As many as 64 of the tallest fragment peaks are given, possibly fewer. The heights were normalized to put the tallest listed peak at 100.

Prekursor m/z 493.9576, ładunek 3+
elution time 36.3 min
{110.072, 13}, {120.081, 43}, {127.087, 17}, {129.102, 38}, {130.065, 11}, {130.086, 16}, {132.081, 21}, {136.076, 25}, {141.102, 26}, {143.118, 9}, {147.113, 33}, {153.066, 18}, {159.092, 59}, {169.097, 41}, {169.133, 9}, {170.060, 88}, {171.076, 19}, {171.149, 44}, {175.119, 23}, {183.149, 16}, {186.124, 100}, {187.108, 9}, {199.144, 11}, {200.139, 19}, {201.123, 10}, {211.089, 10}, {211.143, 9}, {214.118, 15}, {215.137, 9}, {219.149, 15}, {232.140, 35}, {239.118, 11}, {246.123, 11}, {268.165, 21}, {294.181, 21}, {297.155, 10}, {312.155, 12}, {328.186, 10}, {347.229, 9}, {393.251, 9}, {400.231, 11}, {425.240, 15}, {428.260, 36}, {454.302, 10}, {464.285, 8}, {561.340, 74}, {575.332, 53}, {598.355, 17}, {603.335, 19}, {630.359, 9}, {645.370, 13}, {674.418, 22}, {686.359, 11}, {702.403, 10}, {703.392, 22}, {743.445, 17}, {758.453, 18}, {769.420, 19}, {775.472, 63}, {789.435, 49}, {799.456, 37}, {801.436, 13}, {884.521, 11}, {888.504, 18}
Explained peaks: -
Proposed peptide: no peptide assigned
Neutral mass: 1478.851 Da

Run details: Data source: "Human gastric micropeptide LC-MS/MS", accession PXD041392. The sample is from Homo sapiens. The sample: extract: 3-10 kDa ultrafiltration fraction. Protease for the digest: trypsin. Acquisition details: instrument Orbitrap Fusion Lumos, fragmentation HCD.